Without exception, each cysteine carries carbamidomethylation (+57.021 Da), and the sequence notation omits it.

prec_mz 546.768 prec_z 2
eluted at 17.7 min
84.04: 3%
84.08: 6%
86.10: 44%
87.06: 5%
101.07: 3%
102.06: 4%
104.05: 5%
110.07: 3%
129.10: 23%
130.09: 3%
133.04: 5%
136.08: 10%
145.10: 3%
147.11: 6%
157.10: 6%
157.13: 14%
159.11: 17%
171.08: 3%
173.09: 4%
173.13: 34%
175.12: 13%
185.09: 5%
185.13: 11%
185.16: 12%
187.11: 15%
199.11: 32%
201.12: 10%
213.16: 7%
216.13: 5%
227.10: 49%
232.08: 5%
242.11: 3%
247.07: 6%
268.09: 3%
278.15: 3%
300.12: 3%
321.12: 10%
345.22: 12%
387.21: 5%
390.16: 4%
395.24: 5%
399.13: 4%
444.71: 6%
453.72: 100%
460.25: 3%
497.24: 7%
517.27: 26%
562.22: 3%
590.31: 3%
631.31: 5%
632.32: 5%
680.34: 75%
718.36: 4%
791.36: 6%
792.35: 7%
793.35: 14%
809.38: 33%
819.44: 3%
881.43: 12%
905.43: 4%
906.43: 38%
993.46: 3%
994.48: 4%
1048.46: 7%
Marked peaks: imm E-H2O (84.04), imm E (102.06), imm Y (136.08), SP-CO internal (157.10), a2 (159.11), y1 (175.12), SP internal (185.09), b2 (187.11), PE-CO internal (199.11), PE internal (227.10), y3 (345.22), PEY internal (390.16), y8-H2O++ (444.71), y8++ (453.72), y4 (460.25), y9++ (497.24), y5 (517.27), y6 (680.34), y7-NH3 (792.35), y7 (809.38), y8 (906.43), y9 (993.46)
Leading candidate: VSPEYGDAVR
Chance of being right: 99%
Could also be: none in contention
Theoretical neutral mass: 1091.5247 Da | Matched intensity: 59% | Bonds covered: 8 of 9 | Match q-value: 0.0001 | Organism: Nezara viridula

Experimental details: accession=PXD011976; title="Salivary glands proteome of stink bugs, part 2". Species: Nezara viridula. Sample details: material: salivary glands; sex and stage: mature female; extract: soluble protein extract, trypsin digest. Cleaved with trypsin. Acquisition was done on Q Exactive Plus.